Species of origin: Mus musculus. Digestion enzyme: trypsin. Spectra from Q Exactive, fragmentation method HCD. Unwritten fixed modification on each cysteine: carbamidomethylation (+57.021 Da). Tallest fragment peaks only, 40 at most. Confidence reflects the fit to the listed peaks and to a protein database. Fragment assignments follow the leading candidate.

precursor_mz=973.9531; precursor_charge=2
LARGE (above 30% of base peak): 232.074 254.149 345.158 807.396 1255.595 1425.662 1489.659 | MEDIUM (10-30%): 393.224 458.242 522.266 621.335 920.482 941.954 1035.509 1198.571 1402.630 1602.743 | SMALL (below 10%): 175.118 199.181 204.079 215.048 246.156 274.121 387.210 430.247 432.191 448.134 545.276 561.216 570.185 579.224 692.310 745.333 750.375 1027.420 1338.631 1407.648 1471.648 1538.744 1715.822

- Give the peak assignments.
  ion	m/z
y1+	175.118
a2+	204.079
b2+	232.074
y2+	246.156
int. CL	274.121
b3+	345.158
y3+	393.224
a4+	430.247
b4+	458.242
y4+	522.266
b5+	545.276
y5+	621.335
b6+	692.310
y13++	745.333
y6+	750.375
y7+	807.396
y8+	920.482
parent-CH4SO++	941.954
b9+	1027.420
y9+	1035.509
y10+	1198.571
y11+	1255.595
y12-CH4SO+	1338.631
y12+	1402.630
y13-CH4SO+	1425.662
y13-H2O+	1471.648
y13+	1489.659
y14-CH4SO+	1538.744
y14+	1602.743
y15+	1715.822

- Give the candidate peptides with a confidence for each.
  1. ACLISM[Oxidation]GYDLGEVEFAR (near certain, 99%)

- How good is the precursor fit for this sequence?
  Error in ppm: +0.1 (calculated m/z 973.9530).